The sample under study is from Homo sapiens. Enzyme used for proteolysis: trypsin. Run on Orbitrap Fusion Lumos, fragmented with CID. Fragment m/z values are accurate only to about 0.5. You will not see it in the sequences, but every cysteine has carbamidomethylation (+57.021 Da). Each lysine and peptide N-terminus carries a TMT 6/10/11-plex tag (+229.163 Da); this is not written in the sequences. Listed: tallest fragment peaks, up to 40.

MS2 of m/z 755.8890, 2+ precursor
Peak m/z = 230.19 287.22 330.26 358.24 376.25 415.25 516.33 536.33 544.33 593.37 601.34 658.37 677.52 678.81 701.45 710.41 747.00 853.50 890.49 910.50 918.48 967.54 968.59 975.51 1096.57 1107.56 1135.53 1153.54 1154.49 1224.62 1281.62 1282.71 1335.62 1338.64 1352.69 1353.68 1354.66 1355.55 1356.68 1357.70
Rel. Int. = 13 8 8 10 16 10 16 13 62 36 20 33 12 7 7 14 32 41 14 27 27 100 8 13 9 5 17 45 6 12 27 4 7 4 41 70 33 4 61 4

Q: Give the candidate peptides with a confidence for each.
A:
#1 GAGEGGPYGCK	very high

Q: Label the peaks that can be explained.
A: 287.22 = b1 | 330.26 = a2 | 358.24 = b2 | 376.25 = y1 | 415.25 = b3 | 516.33 = a4 | 536.33 = y2 | 544.33 = b4 | 593.37 = y3 | 601.34 = b5 | 658.37 = b6 | 747.00 = precursor-18^2 | 853.50 = y5 | 890.49 = a8 | 910.50 = y6 | 918.48 = b8 | 967.54 = y7 | 968.59 = y7 13C | 975.51 = b9 | 1096.57 = y8 | 1107.56 = a10 | 1135.53 = b10 | 1153.54 = y9 | 1154.49 = y9 13C | 1224.62 = y10

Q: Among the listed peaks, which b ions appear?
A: b1, b2, b3, b4, b5, b6, b8, b9 and b10.

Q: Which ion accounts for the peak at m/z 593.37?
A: At m/z 593.37 the ion is y3, which denotes the last 3 residues (GCK), charge 1+.

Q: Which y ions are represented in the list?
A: y1, y2, y3, y5, y6, y7, y8, y9 and y10.